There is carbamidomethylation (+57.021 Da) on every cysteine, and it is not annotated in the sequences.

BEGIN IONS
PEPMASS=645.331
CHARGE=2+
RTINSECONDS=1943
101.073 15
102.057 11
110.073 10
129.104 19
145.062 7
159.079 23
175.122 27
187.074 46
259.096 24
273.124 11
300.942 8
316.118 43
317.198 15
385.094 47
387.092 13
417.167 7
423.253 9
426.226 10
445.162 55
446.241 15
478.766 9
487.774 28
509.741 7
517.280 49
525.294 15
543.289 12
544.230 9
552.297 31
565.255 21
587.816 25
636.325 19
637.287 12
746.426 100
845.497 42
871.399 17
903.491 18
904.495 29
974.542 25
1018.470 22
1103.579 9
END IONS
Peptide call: DAEEVTKAEAAR [99%]
PTMs: none; Elemental formula: C52H88N16O22; Calculated mass: 1288.6259 Da; Explained intensity: 69%; Bond coverage: 9 of 11; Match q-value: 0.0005; Protein: Chaperone protein DnaK (dnaK, A0A1D2KP24); Location: 528-539; Observed mass: 1288.647 Da; Termini: one end was not made by the enzyme; Residues whose order the peaks leave open: T6-K7
Explained peaks: 102.057 -> immonium E, 159.079 -> a2, 175.122 -> y1, 187.074 -> b2, 259.096 -> int(EE), 316.118 -> b3, 317.198 -> y3, 417.167 -> a4, 423.253 -> y8^2, 445.162 -> b4, 446.241 -> y4, 478.766 -> y9-H2O^2, 487.774 -> y9^2, 517.280 -> y5, 543.289 -> y10-H2O^2, 544.230 -> b5, 552.297 -> y10^2, 587.816 -> y11^2, 636.325 -> p-H2O^2, 746.426 -> y7, 845.497 -> y8, 974.542 -> y9, 1103.579 -> y10

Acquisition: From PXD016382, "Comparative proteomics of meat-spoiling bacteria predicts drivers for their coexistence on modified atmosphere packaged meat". Five meat-spoiling bacteria (Brochothrix thermosphacta and four lactic acid bacteria of the genera Carnobacterium and Leuconostoc) were grown in a meat simulation medium under constant aeration with air, 100% N2, 30% CO2/70% O2 or 30% CO2/70% N2. The study asks how oxygen and carbon dioxide reshape each species' proteome, using label-free quantitative proteomics of exponential-phase cells from triplicate cultures. The sample: material: bacterial cells; medium: meat simulation medium; time: exponential growth phase. Proteins were proteolysed with trypsin. The mass spectrometer used was Q Exactive HF-X, with HCD as the fragmentation method.